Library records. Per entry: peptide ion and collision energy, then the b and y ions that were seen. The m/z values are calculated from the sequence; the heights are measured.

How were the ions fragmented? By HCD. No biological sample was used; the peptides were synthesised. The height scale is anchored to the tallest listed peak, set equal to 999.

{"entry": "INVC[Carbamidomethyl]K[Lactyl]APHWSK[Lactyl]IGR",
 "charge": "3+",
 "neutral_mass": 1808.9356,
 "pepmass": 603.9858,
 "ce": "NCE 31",
 "ms2": [[175.119, 999, "y1"], [228.134, 387, "b2"], [232.140, 157, "y2"], [344.178, 48, "b5 2+"], [345.224, 13, "y3"], [478.259, 133, "y7 2+"], [496.753, 41, "b8 2+"], [526.785, 123, "y8 2+"], [562.304, 134, "y9 2+"], [589.792, 233, "b9 2+"], [632.373, 69, "y5"], [662.362, 145, "y10 2+"], [687.349, 14, "b5"], [733.366, 292, "b11 2+"], [742.377, 416, "y11 2+"], [758.387, 39, "b6"], [789.909, 6, "b12 2+"], [791.912, 33, "y12 2+"], [818.452, 130, "y6"], [1052.564, 382, "y8"], [1123.601, 17, "y9"], [1483.747, 46, "y11"]]}

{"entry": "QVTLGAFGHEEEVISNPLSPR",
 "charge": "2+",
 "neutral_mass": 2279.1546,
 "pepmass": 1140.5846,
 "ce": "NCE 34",
 "ms2": [[175.119, 999, "y1"], [228.134, 266, "b2"], [272.172, 311, "y2"], [329.182, 390, "b3"], [359.204, 241, "y3"], [569.341, 522, "y5"], [770.416, 311, "y7"], [911.473, 353, "b9"], [1111.611, 280, "y10"]]}

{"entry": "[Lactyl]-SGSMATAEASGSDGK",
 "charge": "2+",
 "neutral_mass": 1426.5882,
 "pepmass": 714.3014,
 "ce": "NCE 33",
 "ms2": [[147.113, 999, "y1"], [204.134, 159, "y2"], [217.082, 147, "b2"], [550.247, 198, "y6"], [621.284, 259, "y7"], [750.326, 196, "y8"], [821.364, 377, "y9"], [922.411, 512, "y10"], [993.448, 444, "y11"]]}

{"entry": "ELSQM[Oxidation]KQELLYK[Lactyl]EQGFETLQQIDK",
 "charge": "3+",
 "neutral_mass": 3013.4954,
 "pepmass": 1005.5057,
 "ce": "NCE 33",
 "ms2": [[147.113, 499, "y1"], [243.134, 582, "b2"], [330.166, 367, "b3"], [503.282, 591, "y4"], [631.341, 999, "y5"], [1178.605, 460, "y10"], [1216.624, 399, "b10"], [1435.706, 426, "y12"]]}

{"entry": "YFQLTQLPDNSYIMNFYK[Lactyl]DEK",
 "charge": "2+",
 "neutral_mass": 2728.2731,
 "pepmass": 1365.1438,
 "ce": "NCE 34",
 "ms2": [[147.113, 308, "y1"], [276.155, 245, "y2"], [311.139, 427, "b2"], [439.198, 999, "b3"], [552.282, 282, "b4"], [591.298, 616, "y4"], [754.362, 432, "y5"], [755.350, 247, "y11 2+"], [781.388, 239, "b6"], [1015.473, 486, "y7"], [1146.514, 803, "y8"], [1259.598, 451, "y9"], [1422.661, 271, "y10"], [1835.816, 687, "y14"]]}

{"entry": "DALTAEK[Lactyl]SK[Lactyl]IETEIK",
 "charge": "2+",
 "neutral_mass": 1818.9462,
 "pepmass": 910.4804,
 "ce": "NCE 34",
 "ms2": [[147.113, 259, "y1"], [187.071, 498, "b2"], [260.197, 301, "y2"], [300.155, 365, "b3"], [389.239, 102, "y3"], [401.203, 400, "b4"], [466.769, 11, "y7 2+"], [472.240, 90, "b5"], [490.287, 469, "y4"], [601.283, 55, "b6"], [601.319, 91, "b10 2+"], [610.343, 36, "y9 2+"], [619.330, 532, "y5"], [710.383, 11, "y11 2+"], [716.364, 27, "b12 2+"], [732.414, 398, "y6"], [801.399, 43, "b7"], [888.431, 16, "b8"], [932.530, 315, "y7"], [1019.562, 999, "y8"], [1088.547, 12, "b9"], [1219.678, 581, "y9"], [1348.721, 559, "y10"], [1419.758, 547, "y11"], [1520.805, 292, "y12"], [1633.889, 15, "y13"]]}

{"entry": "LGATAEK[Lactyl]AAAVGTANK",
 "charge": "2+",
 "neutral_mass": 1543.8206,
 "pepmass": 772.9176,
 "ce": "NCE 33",
 "ms2": [[147.113, 79, "y1"], [171.113, 315, "b2"], [242.150, 300, "b3"], [261.156, 238, "y2"], [332.193, 186, "y3"], [343.198, 151, "b4"], [414.235, 128, "b5"], [433.241, 146, "y4"], [490.262, 761, "y5"], [501.783, 31, "y10 2+"], [543.277, 105, "b6"], [566.304, 25, "y11 2+"], [589.330, 376, "y6"], [660.367, 410, "y7"], [731.405, 647, "y8"], [743.393, 27, "b7"], [802.442, 999, "y9"], [814.430, 64, "b8"], [956.505, 79, "b10"], [1002.558, 626, "y10"], [1131.600, 539, "y11"], [1202.638, 420, "y12"], [1303.685, 109, "y13"], [1431.744, 45, "y15"]]}

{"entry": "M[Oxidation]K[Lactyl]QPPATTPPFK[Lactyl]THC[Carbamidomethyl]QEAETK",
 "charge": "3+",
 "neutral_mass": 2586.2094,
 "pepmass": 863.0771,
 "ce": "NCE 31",
 "ms2": [[147.113, 171, "y1"], [248.160, 172, "y2"], [335.665, 67, "b5 2+"], [348.159, 999, "b2"], [377.203, 11, "y3"], [448.240, 64, "y4"], [472.231, 53, "b8 2+"], [476.217, 898, "b3"], [569.284, 24, "b10 2+"], [705.341, 412, "y6"], [741.360, 73, "b6"], [842.408, 60, "b7"], [941.945, 23, "b15 2+"], [1120.536, 33, "y19 2+"]]}

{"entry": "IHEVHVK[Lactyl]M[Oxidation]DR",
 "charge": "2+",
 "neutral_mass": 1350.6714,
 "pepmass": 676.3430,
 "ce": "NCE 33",
 "ms2": [[175.119, 344, "y1"], [251.150, 942, "b2"], [380.193, 999, "b3"], [437.181, 95, "y3"], [437.216, 116, "y6 2+"], [479.261, 179, "b4"], [616.320, 165, "b5"], [619.801, 497, "y9 2+"], [637.297, 125, "y4"], [715.389, 109, "b6"], [736.366, 165, "y5"], [873.425, 468, "y6"], [972.493, 324, "y7"], [1101.536, 471, "y8"]]}